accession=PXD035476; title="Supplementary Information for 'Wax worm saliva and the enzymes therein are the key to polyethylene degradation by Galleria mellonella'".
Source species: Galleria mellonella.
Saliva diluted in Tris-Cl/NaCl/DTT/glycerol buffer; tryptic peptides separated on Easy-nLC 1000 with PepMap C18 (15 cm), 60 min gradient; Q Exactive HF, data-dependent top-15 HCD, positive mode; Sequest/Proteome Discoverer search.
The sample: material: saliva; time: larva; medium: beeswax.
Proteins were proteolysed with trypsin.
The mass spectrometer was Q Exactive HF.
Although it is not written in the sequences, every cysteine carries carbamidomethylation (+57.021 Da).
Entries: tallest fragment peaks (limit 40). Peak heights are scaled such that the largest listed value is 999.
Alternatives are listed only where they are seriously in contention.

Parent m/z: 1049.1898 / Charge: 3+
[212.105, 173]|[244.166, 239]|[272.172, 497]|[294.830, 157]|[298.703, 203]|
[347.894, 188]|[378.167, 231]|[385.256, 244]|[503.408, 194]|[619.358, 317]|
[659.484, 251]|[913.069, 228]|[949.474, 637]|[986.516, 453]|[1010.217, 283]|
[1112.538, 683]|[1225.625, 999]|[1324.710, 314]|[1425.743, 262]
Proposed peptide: ELSYNIDSAGVGGTVEQTVIYSQDSFLPR - 0.90
Elemental formula: C138H213N35O49
Monoisotopic mass: 3144.5251 Da
Error: +7.1 ppm
Cleavages seen: 7 of 28
Source protein: Apolipophorin isoform X1 (LOC113521068, A0A6J1X726)
Position in protein: 612-640
Protein's organism: Galleria mellonella
Observed mass: 3144.548 Da
Stretches of unproven order: E1-Q17, T18-V19, S22-D24, S25-F26, P28-R29
Peak labels: 1225.625 y10; 1112.538 y9; 949.474 y8; 272.172 y2; 619.358 y5; 1425.743 y12; 385.256 y3